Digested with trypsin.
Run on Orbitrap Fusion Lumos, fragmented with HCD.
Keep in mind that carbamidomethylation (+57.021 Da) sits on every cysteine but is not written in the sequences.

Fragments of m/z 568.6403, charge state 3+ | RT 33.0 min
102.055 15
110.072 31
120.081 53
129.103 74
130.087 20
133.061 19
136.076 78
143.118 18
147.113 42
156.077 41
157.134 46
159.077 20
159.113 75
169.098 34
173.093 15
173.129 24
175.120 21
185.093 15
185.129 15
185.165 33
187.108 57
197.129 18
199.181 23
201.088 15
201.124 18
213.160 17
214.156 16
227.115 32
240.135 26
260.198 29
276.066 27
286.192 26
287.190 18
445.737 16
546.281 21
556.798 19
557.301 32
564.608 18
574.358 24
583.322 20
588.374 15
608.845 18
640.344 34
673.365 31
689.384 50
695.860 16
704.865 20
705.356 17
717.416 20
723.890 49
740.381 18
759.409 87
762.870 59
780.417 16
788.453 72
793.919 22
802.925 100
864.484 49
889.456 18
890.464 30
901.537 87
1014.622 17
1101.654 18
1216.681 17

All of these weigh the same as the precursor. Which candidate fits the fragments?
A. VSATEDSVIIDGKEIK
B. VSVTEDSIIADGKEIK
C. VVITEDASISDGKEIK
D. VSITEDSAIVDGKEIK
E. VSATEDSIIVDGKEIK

The answer is E. Ion types: b and y; matched: 13 for A, 7 for B, 5 for C, 9 for D and 15 for E.

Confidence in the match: 0.99
Peaks accounted for: 102.055 imm(E), 129.103 y1-H2O, 130.087 y1-NH3, 147.113 y1, 159.077 int. SA, 159.113 a2, 169.098 b2-H2O, 173.093 int. AT, 173.129 int. SI-CO, 185.165 int. IV-CO, 187.108 b2, 201.124 int. SI, 213.160 int. IV, 240.135 b3-H2O, 260.198 y2, 574.358 y5, 608.845 y11++, 673.365 y12++, 689.384 y6, 723.890 y13++, 759.409 y14++, 788.453 y7, 793.919 y15-H2O++, 802.925 y15++, 901.537 y8, 1014.622 y9, 1101.654 y10, 1216.681 y11